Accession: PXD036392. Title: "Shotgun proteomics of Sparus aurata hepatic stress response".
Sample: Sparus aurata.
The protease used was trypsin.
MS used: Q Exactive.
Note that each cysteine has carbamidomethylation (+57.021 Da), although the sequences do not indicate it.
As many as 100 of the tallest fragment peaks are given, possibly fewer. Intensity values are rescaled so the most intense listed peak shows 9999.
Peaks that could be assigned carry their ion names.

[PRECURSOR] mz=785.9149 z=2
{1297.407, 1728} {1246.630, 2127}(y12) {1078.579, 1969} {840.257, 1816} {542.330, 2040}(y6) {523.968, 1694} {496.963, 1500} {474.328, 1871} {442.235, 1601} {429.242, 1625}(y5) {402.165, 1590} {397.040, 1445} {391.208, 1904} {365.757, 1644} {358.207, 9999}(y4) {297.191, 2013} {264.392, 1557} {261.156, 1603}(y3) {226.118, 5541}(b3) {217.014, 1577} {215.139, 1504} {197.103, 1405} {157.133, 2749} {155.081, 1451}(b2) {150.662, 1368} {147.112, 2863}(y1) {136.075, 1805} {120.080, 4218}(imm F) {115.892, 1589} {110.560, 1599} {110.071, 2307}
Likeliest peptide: PGAVDFSNQLLAPGGK, 0.99
Modifications: none | Elemental formula: C70H111N19O22 | Calculated monoisotopic mass: 1569.8151 Da | Mass error: +0.1 ppm | Explained intensity: 45% | Taxon: Sparus aurata | Observed mass: 1569.815 Da